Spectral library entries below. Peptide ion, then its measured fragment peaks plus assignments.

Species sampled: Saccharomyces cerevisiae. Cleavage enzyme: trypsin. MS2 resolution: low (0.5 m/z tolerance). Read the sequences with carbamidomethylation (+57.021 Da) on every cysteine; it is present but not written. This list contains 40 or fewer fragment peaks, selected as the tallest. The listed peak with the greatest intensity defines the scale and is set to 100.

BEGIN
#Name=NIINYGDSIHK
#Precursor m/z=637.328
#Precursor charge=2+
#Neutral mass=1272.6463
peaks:
(200.18 12) a2
(201.18 12)
(244.13 12)
(251.15 13)
(341.26 24) b3
(397.29 16) y3
(431.25 14)
(455.30 16) b4
(467.77 17)
(484.33 13) y4
(510.27 15)
(517.83 13)
(520.29 12)
(523.80 43) y9++
(524.31 18)
(536.78 12)
(559.34 32)
(563.28 21)
(571.35 13)
(585.84 17)
(616.33 12)
(618.36 26) b5
(628.86 33)
(629.36 20)
(629.87 12)
(630.36 12)
(646.36 21)
(656.37 79) y6
(657.38 27)
(659.41 12)
(691.34 13)
(787.38 13)
(791.39 16)
(819.44 27) y7
(820.44 47)
(933.48 100) y8
(934.45 16) y8 isotope
(934.49 40)
(1046.57 78) y9
(1047.57 39) y9 isotope
END
Est. probability: 0.99

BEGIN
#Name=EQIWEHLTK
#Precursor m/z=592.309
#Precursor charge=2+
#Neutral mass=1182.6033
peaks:
(240.14 13) b2-H2O
(248.20 9) y2
(258.15 24) b2
(353.22 10) b3-H2O
(354.23 7)
(361.28 9) y3
(371.23 11) b3
(380.23 8)
(407.26 8) y6++
(453.23 17)
(463.80 15) y7++
(464.30 11)
(480.33 9) y4-H2O
(498.34 46) y4
(499.34 9) y4 isotope
(519.31 19)
(519.82 8)
(527.83 10) y8++
(539.30 9) b4-H2O
(566.31 13)
(574.83 33)
(575.33 19)
(583.34 100) precursor-H2O++
(583.84 72)
(584.35 23)
(627.38 59) y5
(628.39 19) y5 isotope
(667.36 11)
(668.35 6)
(679.39 10)
(780.44 8)
(795.45 8)
(805.40 14) b6-H2O
(813.46 76) y6
(814.47 39) y6 isotope
(815.47 15)
(918.49 6) b7-H2O
(926.55 51) y7
(927.56 26) y7 isotope
(928.56 8)
END
Est. probability: 0.99

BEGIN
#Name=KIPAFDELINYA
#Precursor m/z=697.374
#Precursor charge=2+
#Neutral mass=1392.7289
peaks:
(242.19 21) b2
(250.16 40)
(313.16 27)
(367.19 66) y3
(369.07 18)
(393.29 15) b4-NH3
(402.25 36)
(435.23 43)
(500.31 21)
(557.38 29) b5
(560.27 100)
(563.28 23)
(571.85 44)
(578.29 33)
(578.31 58)
(601.33 46)
(615.35 33)
(630.33 33)
(638.89 30)
(653.39 58)
(722.41 21) y6
(746.45 33)
(765.42 50)
(766.43 38)
(801.45 47) b7
(802.46 17) b7 isotope
(886.54 28) a8
(900.49 19)
(914.54 34) b8
(915.54 20) b8 isotope
(916.54 18)
(936.51 14)
(938.48 42)
(952.50 36)
(1027.63 44) b9
(1028.64 30) b9 isotope
(1029.63 29)
(1097.62 16)
(1141.66 22) b10
(1141.69 18)
END
Est. probability: 0.99

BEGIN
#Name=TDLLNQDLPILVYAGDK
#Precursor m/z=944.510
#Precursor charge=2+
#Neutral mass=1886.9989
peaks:
(278.26 15)
(302.21 12) a3 or y3-NH3
(330.21 78) b3
(358.18 13)
(415.30 30) a4
(427.22 14)
(444.30 13)
(540.30 16) b5-NH3
(553.30 100) y5
(555.28 12)
(557.33 70) b5
(558.33 12) b5 isotope
(558.34 17)
(652.38 44) y6
(653.37 15) y6 isotope
(668.37 26) b6-NH3
(669.37 21)
(685.40 25) b6
(723.93 16)
(763.39 17)
(765.44 17) y7
(765.45 15)
(783.41 15) b7-NH3
(784.38 18)
(784.43 12)
(800.43 50) b7
(803.95 13)
(812.39 15)
(837.01 24)
(879.48 15)
(913.50 23) b8
(914.51 46)
(935.54 13) precursor-H2O++
(936.52 30)
(937.03 15)
(975.58 23) y9
(975.60 14)
(976.59 69)
(1203.72 13) y11
(1332.79 14)
END
Est. probability: 0.99